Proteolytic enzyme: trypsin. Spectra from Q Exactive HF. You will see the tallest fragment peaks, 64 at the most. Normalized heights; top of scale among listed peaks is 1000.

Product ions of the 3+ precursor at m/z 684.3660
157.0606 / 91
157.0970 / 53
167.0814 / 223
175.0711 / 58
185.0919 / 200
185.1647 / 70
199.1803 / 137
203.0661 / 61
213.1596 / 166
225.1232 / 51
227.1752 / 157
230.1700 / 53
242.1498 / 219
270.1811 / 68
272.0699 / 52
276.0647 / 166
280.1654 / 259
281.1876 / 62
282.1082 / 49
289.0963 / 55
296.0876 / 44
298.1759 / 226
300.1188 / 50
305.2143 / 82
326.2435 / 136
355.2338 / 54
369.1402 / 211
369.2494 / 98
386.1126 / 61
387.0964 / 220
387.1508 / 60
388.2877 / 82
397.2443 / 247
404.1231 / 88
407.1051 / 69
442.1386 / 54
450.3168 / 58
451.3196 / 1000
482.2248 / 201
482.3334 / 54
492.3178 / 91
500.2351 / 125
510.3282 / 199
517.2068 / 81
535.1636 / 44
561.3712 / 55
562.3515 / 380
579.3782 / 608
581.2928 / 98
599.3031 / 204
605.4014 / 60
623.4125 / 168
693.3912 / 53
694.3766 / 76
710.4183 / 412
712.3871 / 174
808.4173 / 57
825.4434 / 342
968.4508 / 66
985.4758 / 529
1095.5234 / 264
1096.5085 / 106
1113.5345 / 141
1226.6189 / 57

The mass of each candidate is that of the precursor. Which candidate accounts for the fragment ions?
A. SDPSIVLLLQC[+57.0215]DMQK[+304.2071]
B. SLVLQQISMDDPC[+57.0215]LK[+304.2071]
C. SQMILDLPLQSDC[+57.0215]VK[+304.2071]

The answer is A. For the b and y ions, the match counts are 13 for A, 1 for B and 3 for C.

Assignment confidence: high
Assignments:
157.0970: int PS-28
167.0814: int PS-18
175.0711: a2
185.0919: int PS
185.1647: int IV-28
199.1803: int LL-28
203.0661: b2
213.1596: int IV
227.1752: int LL
242.1498: int LQ
276.0647: int C[+57.0215]D
280.1654: int PSI-18
282.1082: b3-18
289.0963: int QC[+57.0215]
298.1759: int PSI
300.1188: b3
305.2143: tag ion
326.2435: int IVL
355.2338: int LLQ
369.1402: b4-18
387.1508: b4
397.2443: int PSIV
404.1231: int QC[+57.0215]D
407.1051: int C[+57.0215]DM
451.3196: y1
482.2248: b5-18
500.2351: b5
510.3282: int PSIVL
517.2068: int LQC[+57.0215]D
535.1636: int QC[+57.0215]DM
561.3712: y2-18
562.3515: y2-17
579.3782: y2
581.2928: b6-18
599.3031: b6
623.4125: int PSIVLL
693.3912: y3-17
694.3766: b7-18
710.4183: y3
712.3871: b7
808.4173: y4-17
825.4434: y4
968.4508: y5-17
985.4758: y5
1095.5234: y6-18
1096.5085: y6-17
1113.5345: y6
1226.6189: y7